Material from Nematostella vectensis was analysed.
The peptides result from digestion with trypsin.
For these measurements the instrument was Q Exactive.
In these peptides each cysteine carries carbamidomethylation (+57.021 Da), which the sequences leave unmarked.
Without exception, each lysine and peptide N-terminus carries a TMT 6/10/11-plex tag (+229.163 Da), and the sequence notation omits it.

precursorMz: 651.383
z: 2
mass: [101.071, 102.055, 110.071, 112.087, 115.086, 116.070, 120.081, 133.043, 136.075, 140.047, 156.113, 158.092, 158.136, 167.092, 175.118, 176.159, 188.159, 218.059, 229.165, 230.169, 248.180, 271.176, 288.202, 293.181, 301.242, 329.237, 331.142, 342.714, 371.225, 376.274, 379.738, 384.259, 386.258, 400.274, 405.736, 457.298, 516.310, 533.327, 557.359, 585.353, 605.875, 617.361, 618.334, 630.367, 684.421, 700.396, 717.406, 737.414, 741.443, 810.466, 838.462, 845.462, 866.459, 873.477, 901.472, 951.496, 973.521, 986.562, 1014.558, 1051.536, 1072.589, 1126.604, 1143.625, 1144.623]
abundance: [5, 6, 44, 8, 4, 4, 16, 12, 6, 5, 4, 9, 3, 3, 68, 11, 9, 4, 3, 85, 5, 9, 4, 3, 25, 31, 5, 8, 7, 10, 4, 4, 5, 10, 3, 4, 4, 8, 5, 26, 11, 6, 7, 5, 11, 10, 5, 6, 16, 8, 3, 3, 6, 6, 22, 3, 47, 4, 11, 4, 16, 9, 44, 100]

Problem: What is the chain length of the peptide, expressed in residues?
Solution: Number of residues: 10.

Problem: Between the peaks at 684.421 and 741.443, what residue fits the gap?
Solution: The step is 57.022; glycine (G) has residue mass 57.021 and matches it.

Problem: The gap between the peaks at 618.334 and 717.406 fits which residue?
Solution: Observed difference: 99.072. Matching residue: valine (V). Residue mass: 99.068.

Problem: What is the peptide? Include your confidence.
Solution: VAGQVGCLLR
How sure: very high

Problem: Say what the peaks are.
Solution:
101.071	immonium Q
112.087	immonium R-NH3
133.043	immonium C(cam)
158.092	y1-NH3
175.118	y1
230.169	whole tag
271.176	y2-NH3
288.202	y2
301.242	a1
329.237	b1
331.142	internal GCL
384.259	y3-NH3
400.274	b2
457.298	b3
557.359	a4
585.353	b4
618.334	y5
684.421	b5
717.406	y6
741.443	b6
845.462	y7
873.477	a7
901.472	b7
973.521	y9
986.562	a8
1014.558	b8